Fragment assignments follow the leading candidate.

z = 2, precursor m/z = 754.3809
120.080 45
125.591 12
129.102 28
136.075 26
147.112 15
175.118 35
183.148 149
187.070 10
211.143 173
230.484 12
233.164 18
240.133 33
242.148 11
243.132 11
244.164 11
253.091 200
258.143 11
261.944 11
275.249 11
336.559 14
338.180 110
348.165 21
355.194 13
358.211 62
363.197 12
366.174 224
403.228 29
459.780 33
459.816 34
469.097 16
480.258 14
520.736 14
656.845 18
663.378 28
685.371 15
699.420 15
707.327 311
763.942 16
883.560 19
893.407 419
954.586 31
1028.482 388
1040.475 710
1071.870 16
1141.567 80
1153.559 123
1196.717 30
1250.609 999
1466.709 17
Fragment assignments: y1 +R (175.118); y3 +TS (363.197); y6 +SQE (707.327); y7 +W (893.407); y8 +F (1040.475); y8++ (520.736); y9 +L (1153.559); y10 +P (1250.609); b3 +GSI (258.143); b4 +P (355.194); b3-H2O (240.133); internal IP-CO (183.148); internal IP (211.143); internal PLF (358.211); imm(F) (120.080)
Best candidate: GSIPLFWSQETSR
Estimated confidence: 99%
Elemental formula: C68H102N18O21
Calculated monoisotopic mass: 1506.7467 Da
Precursor mass error: +0.4 ppm
Bonds covered: 7 of 12
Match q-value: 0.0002

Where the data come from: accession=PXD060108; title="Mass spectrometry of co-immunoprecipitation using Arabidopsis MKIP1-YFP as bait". The sample is from Arabidopsis thaliana. Conditions of this sample: strain: Col-0; extract: anti-YFP co-immunoprecipitate. Digestion enzyme: trypsin. Instrument used: Q Exactive. Fragment m/z values are singly charged equivalents where a charge could be assigned, and as recorded otherwise.